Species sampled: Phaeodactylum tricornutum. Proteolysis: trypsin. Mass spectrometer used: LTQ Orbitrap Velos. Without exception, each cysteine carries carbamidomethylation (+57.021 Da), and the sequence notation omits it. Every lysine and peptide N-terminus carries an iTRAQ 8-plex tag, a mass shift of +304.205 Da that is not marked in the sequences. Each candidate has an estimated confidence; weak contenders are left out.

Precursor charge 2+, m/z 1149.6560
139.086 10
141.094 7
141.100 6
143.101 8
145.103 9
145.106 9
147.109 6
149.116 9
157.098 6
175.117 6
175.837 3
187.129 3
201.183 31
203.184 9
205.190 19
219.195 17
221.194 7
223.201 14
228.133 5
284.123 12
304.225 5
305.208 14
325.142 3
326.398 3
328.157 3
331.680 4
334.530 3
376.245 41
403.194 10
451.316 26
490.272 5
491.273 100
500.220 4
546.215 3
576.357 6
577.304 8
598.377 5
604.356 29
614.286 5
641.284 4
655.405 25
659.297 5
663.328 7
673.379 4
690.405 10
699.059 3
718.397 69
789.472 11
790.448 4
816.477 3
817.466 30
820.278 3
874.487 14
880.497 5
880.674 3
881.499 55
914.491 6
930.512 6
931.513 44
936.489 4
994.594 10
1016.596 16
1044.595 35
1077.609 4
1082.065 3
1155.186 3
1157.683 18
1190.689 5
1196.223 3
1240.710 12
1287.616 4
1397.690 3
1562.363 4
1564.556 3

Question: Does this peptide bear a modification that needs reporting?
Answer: Yes, it is modified: oxidation on M10.

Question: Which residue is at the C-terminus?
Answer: Lysine [K].

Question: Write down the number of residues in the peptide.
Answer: Number of residues: 16.

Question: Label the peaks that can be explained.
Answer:
- 451.316: y1
- 598.377: y2
- 655.405: y3
- 881.499: y5
- 994.594: y6
- 376.245: b1
- 491.273: b2
- 604.356: b3
- 718.397: b4
- 817.466: b5
- 874.487: b6
- 931.513: b7
- 1044.595: b8
- 1157.683: b9
- 914.491: b7-17
- 1240.710: b10-64
- 576.357: a3
- 690.405: a4
- 789.472: a5
- 1016.596: a8
- 157.098: int VG
- 228.133: int LN
- 284.123: int PEG
- 328.157: int NVGG
- 305.208: cleaved tag

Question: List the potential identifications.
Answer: ADLNVGGILM[Oxidation]LPEGFK
Confidence in the match: secure, 99%

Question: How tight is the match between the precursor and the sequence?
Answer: Calc. m/z 1149.6530, error +2.6 ppm.

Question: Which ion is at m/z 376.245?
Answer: m/z: 376.245 | Ion: b1 | Description: the first residue (A), charge 1+